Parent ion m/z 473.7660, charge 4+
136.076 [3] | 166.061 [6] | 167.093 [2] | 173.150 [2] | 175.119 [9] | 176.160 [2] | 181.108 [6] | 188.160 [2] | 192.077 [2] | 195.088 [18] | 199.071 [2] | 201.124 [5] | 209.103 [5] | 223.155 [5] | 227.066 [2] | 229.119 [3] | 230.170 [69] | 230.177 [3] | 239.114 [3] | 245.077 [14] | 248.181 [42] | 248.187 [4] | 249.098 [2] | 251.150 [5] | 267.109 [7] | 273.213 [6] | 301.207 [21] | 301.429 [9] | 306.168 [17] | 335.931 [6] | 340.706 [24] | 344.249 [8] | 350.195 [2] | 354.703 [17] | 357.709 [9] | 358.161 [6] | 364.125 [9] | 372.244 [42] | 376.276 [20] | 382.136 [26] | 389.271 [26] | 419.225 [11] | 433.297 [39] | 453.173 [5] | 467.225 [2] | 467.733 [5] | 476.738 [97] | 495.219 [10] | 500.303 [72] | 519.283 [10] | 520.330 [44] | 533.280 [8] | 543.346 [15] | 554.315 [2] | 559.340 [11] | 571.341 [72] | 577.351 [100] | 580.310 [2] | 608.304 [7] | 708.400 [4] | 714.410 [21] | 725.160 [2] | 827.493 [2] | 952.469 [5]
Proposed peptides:
1. [TMT6plex]-AAQAHEDIIHGSGK[TMT6plex] (confident)
Mods: a TMT 6/10/11-plex tag on the N-terminus and a TMT 6/10/11-plex tag on K14; Elemental formula: C76[13C]8H136N22[15N]2O25; Precursor mass error: +1.7 ppm; Matched intensity: 82%; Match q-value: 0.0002; Protein match: Quinone oxidoreductase (Cryz, P47199); Location: 310-323
Peak identities:
* 376.276 = y1
* 433.297 = y2
* 520.330 = y3
* 577.351 = y4
* 714.410 = y5
* 357.709 = y5(2+)
* 827.493 = y6
* 301.207 = b1
* 372.244 = b2
* 500.303 = b3
* 571.341 = b4
* 708.400 = b5
* 354.703 = b5(2+)
* 419.225 = b6(2+)
* 952.469 = b7
* 476.738 = b7(2+)
* 533.280 = b8(2+)
* 559.340 = y4-H2O
* 554.315 = b4-NH3
* 467.733 = b7-H2O(2+)
* 273.213 = a1
* 344.249 = a2
* 543.346 = a4
* 167.093 = internal-HG-CO
* 181.108 = internal-AH-CO
* 195.088 = internal-HG
* 201.124 = internal-DI-CO
* 209.103 = internal-AH
* 223.155 = internal-IH-CO
* 227.066 = internal-ED-H2O
* 229.119 = internal-DI
* 239.114 = internal-HE-CO
* 245.077 = internal-ED
* 249.098 = internal-HE-H2O
* 251.150 = internal-IH
* 267.109 = internal-HE
* 358.161 = internal-EDI
* 364.125 = internal-HED-H2O
* 382.136 = internal-HED
* 453.173 = internal-AHED
* 495.219 = internal-HEDI
* 230.170 = tag ion

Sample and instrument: Taxonomy: Mus musculus. Sample details: run type: fraction series; material: hippocampus; time: 12 months of age; extract: RIPA-insoluble fraction (8 M urea, 2% SDS); tmt mix: wild type and N40K transgenic; fraction: 35. The protease here was trypsin. Peptides were fragmented with HCD and the spectra were recorded on Q Exactive HF.